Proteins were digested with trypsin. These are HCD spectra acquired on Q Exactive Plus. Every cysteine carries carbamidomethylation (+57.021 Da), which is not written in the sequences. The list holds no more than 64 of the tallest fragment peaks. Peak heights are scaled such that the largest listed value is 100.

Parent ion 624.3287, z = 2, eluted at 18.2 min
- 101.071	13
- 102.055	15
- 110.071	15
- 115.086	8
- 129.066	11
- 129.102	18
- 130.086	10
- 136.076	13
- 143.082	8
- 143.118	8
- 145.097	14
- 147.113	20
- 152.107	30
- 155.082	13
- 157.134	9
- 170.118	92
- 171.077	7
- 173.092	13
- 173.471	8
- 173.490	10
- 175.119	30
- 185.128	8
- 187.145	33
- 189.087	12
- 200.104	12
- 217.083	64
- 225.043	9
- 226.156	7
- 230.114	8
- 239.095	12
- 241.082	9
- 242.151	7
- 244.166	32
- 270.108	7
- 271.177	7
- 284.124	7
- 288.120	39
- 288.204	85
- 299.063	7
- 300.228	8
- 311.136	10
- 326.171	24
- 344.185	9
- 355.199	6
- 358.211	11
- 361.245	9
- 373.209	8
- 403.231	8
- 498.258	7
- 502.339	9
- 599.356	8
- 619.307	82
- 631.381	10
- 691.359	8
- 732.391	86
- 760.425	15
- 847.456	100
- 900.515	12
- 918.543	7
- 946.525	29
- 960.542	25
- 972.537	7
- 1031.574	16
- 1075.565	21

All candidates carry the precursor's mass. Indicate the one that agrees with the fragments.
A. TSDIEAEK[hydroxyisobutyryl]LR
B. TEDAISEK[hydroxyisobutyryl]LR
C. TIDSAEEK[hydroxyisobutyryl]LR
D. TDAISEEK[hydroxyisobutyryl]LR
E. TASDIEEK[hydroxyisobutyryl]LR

Option D. Looking at matched b and y ions, we get 5 for A, 4 for B, 5 for C, 10 for D and 7 for E.

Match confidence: 0.90
Interpreted peaks:
ion	m/z
immonium E	102.06
y1	175.12
a2	189.09
b2	217.08
b3-H2O	270.11
y2-NH3	271.18
b3	288.12
y2	288.20
y3	502.34
y4	631.38
y5	760.43
y6	847.46
y7	960.54
y8	1031.57